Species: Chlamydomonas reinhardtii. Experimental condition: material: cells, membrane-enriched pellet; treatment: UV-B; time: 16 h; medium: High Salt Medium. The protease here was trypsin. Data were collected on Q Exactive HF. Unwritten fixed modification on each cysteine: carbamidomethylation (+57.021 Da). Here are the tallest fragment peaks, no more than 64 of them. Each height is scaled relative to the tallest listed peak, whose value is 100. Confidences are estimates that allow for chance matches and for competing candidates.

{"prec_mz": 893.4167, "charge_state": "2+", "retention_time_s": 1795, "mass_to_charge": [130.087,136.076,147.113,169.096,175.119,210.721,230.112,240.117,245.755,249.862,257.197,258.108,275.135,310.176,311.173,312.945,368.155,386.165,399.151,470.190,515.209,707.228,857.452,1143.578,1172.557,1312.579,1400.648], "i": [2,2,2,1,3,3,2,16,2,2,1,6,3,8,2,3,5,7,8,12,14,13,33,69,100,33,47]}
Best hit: (+27.99)-TQQEVAEDYRLDYK, fairly confident
PTMs: formylation on the N-terminus
Monoisotopic mass: 1784.8217 Da
Precursor error: -1.6 ppm
Bond coverage: 7 of 13
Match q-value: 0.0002
Source protein: Golgi apparatus protein 1 (CHLRE_01g005050v5, A8JFZ2)
Location: 170-183
Organism: Chlamydomonas reinhardtii
Peak annotations: 147.113 (y1); 310.176 (y2); 857.452 (y6); 1172.557 (y9); 258.108 (b2); 386.165 (b3); 515.209 (b4); 130.087 (y1-NH3); 368.155 (b3-H2O); 230.112 (a2); 136.076 (imm(Y))